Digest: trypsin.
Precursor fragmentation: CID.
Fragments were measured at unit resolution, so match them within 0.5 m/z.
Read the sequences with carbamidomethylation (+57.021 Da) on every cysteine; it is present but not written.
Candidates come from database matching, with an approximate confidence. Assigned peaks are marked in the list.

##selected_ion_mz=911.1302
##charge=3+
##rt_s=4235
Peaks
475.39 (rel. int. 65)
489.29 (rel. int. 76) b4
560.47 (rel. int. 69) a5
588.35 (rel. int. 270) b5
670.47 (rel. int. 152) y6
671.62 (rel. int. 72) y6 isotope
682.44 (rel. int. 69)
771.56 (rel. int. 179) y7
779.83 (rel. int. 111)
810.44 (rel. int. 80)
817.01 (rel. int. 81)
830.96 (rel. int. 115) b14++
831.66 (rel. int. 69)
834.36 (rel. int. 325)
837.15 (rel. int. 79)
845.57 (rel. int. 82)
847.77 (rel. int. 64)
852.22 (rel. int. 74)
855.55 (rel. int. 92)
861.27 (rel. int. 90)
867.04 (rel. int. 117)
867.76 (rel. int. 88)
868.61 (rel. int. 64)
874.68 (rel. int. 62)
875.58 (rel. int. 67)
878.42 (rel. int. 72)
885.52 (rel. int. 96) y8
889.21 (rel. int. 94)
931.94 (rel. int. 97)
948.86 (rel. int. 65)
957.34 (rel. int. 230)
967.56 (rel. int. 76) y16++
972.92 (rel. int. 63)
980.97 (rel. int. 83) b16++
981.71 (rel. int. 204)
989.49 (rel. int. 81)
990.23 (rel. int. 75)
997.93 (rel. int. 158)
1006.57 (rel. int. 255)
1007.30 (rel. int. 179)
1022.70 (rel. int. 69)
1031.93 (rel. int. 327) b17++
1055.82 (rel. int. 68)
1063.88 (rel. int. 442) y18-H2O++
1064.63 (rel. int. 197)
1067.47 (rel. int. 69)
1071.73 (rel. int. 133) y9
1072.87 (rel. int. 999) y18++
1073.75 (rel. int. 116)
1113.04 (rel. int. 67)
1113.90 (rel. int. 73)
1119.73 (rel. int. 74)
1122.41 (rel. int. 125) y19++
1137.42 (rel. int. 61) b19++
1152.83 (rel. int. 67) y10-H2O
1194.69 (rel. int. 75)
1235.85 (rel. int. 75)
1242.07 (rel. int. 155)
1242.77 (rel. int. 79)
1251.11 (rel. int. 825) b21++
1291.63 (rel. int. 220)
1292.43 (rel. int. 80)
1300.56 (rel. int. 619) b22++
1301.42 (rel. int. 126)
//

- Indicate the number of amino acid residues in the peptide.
  23 residues long.

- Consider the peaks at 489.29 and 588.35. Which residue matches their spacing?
  The gap amounts to 99.06; the matching residue is valine (V) at residue mass 99.07.

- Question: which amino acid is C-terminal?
  N, asparagine.

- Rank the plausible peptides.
    FDILVPITEFDRDVWNTPNNIVN - 0.99